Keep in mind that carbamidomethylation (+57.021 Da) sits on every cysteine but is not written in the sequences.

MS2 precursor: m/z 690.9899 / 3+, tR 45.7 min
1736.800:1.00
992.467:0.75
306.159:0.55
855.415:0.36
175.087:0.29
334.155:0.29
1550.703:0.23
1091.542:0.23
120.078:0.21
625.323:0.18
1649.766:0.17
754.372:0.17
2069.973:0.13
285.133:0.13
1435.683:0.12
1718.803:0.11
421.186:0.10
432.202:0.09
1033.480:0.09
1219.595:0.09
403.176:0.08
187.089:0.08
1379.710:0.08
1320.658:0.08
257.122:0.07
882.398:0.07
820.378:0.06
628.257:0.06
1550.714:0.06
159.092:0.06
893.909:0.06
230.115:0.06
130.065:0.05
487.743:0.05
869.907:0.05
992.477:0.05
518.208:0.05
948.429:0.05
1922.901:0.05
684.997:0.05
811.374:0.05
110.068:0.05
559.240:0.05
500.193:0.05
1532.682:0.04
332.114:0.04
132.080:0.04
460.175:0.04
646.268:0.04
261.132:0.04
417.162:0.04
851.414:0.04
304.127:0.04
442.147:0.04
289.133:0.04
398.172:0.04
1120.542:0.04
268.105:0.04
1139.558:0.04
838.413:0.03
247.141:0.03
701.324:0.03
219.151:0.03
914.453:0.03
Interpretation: FHFPGDIHSPDTELAEMK (confidence 90%)
Chemical formula: C93H135N23O29S; Precursor mass error: -1.8 ppm; Explained intensity: 10%; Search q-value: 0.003
Annotated peaks: 120.078 is a1, 261.132 is y2-17, 285.133 is b2, 432.202 is b3, 684.997 is prec-18^3, 811.374 is y15-18^2, 820.378 is y15^2, 893.909 is y16^2, 1033.480 is y9
Probable second peptide in the scan: FWSVDDTQVHTEYSSLR, charge 3, m/z 690.66; its peaks: 334.155 is b2, 421.186 is b3, 625.323 is y5, 754.372 is y6, 855.415 is y7, 992.477 is y8, 1091.542 is y9, 1219.595 is y10, 1320.658 is y11, 1435.683 is y12, 1550.703 is y13, 1649.766 is y14, 1736.800 is y15, 1922.901 is y16

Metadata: Proteolysis was carried out with trypsin.